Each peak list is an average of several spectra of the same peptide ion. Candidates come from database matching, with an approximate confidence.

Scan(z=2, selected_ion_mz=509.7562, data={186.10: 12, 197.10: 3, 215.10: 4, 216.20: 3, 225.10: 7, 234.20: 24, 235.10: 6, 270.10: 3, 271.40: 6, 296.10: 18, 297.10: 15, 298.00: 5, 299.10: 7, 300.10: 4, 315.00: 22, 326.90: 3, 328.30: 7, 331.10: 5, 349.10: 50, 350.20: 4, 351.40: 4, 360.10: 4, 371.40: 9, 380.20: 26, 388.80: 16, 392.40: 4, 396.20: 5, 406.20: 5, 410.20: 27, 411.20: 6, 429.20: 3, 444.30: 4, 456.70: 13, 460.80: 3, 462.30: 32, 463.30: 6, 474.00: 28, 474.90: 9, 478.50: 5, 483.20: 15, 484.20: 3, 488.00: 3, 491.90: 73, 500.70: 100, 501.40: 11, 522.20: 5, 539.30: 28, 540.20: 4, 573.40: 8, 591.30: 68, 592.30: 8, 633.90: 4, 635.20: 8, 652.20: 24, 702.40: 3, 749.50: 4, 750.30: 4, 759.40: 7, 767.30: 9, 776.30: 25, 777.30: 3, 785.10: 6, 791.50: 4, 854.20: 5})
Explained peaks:
234.20 → y2
349.10 → y3
462.30 → y4
591.30 → y5
296.10 → y5²⁺
776.30 → y7
388.80 → y7²⁺
331.10 → y3-H2O
444.30 → y4-H2O
702.40 → y6-NH3
759.40 → y7-NH3
225.10 → b2-H2O
410.20 → b4-H2O
539.30 → b5-H2O
652.20 → b6-H2O
767.30 → b7-H2O
215.10 → a2
500.70 → precursor-H2O²⁺
350.20 → y3 M+1
463.30 → y4 M+1
592.30 → y5 M+1
777.30 → y7 M+1
Candidate: ELGQELDSK 0.99
PTMs: none
Monoisotopic mass: 1017.4979 Da
Explained intensity: 55%
Cleavages seen: 5 of 8

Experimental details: Derived from Schizosaccharomyces pombe. Tandem mass spectra were obtained by CID. Low-resolution MS/MS; allow 0.5 m/z on fragment masses.